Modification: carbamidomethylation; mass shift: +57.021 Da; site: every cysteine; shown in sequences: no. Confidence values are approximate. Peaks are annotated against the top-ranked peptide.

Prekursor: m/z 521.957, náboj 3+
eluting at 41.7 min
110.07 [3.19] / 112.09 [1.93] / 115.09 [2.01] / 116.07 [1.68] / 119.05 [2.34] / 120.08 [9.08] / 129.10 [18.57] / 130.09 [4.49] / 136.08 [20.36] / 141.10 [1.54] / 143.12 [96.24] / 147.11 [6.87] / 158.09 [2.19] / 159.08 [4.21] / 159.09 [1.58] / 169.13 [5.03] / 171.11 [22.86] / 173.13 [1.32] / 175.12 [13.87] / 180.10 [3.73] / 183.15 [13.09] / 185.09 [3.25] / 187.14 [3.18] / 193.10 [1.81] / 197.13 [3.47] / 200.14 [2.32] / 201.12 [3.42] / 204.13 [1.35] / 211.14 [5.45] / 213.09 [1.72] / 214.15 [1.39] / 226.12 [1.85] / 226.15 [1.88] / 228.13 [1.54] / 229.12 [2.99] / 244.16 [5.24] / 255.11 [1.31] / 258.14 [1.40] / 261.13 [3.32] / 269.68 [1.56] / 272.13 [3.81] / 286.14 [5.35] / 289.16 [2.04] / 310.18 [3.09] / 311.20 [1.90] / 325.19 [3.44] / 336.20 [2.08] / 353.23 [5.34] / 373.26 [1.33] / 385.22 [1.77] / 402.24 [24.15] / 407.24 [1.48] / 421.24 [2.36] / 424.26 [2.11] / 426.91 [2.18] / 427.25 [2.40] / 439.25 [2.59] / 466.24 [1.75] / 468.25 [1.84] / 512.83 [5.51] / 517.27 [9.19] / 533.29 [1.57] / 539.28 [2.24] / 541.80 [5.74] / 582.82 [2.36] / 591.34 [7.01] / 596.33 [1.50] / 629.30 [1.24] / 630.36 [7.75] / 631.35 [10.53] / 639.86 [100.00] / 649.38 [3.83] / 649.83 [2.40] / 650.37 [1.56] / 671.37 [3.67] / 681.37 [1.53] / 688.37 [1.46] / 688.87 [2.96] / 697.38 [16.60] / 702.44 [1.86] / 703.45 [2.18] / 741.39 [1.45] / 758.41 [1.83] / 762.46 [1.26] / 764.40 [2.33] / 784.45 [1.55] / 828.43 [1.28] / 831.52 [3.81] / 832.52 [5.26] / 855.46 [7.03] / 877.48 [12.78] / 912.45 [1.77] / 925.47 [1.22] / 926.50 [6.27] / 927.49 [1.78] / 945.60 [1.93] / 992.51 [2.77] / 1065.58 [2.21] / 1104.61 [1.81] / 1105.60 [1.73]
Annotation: y1 (175.12) | y2 (289.16) | y3 (402.24) | y4 (517.27) | y5 (630.36) | y6 (758.41) | y7 (855.46) | y8 (926.50) | y9^2 (541.80) | y10^2 (591.34) | y11^2 (639.86) | y11^3 (426.91) | y12^2 (697.38) | b2 (171.11) | b3 (286.14) | y1-NH3 (158.09) | y2-NH3 (272.13) | y3-NH3 (385.22) | y6-NH3 (741.39) | y9-NH3 (1065.58) | y9-NH3^2 (533.29) | y10-NH3^2 (582.82) | y11-NH3^2 (631.35) | y12-H2O^2 (688.37) | y12-NH3^2 (688.87) | a2 (143.12) | a3 (258.14) | internal PV-CO (169.13) | internal DP-CO (185.09) | internal PV (197.13) | internal LN-CO (200.14) | internal ID-CO (201.12) | internal DP (213.09) | internal PQ (226.12) | internal LN (228.13) | internal ID (229.12) | internal PVR (353.23) | internal PVRA (424.26) | internal PVRAPQ (649.38) | immonium R-NH3 (112.09) | y11^3 isotope (427.25)
Putative peptide: GIDPVRAPQLDLNR (prob. 99%)
Share of listed intensity explained: 66%
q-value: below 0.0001
Protein's organism: Phaeodactylum tricornutum
Observed mass: 1562.849 Da
Order not fixed by the main ion series: G1-I2

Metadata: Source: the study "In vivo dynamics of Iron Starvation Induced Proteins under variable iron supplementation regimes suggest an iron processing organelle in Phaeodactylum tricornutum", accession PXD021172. Sample species: Phaeodactylum tricornutum. Experimental condition: material: cells. Protease used: trypsin. Instrument | Q Exactive Plus.